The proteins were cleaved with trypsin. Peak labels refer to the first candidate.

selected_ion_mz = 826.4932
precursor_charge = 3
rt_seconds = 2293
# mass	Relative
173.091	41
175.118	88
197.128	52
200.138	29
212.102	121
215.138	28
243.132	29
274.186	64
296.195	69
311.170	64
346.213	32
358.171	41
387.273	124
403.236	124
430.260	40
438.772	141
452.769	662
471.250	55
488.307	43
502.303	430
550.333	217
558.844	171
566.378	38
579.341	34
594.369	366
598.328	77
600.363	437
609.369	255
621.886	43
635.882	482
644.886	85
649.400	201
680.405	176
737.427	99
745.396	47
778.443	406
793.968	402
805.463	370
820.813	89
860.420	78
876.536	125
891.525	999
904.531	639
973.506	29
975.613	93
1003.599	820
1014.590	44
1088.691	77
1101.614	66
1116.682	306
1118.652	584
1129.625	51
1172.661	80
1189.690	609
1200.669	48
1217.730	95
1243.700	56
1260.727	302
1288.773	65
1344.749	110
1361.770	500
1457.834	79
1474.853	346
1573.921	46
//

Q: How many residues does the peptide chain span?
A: Its length is 23 residues.

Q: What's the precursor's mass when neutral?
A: 2476.458 Da. Working: subtract the proton mass 1.00728 from the m/z, then multiply by 3.

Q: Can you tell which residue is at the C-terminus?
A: Arginine (R).

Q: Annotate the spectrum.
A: y1 175.118 | y2 274.186 | y3 387.273 | y4 550.333 | y5 649.400 | y6 778.443 | y7 891.525 | y9 1118.652 | y10 1189.690 | y11 1260.727 | y12 1361.770 | y13 1474.853 | y14 1573.921 | b6 594.369 | b7++ 346.213 | b8 805.463 | b8++ 403.236 | b9 904.531 | b9++ 452.769 | b10 1003.599 | b10++ 502.303 | b11 1116.682 | b11++ 558.844 | b12 1217.730 | b12++ 609.369 | b13 1288.773 | b13++ 644.886 | b14++ 680.405 | b15++ 737.427 | b16++ 793.968 | y9-NH3 1101.614 | y10-NH3 1172.661 | y11-NH3 1243.700 | y12-NH3 1344.749 | y13-NH3 1457.834 | b12-H2O++ 600.363 | b13-H2O++ 635.882 | a6 566.378 | a9 876.536 | a11 1088.691 | prec-NH3+++ 820.813 | TA internal 173.091 | IT-H2O internal 197.128 | PN internal 212.102 | IT internal 215.138 | LE internal 243.132 | PNV internal 311.170 | TAAN internal 358.171

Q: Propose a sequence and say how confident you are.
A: RGIGPLPNVVITAANILEVYIVR [0.99]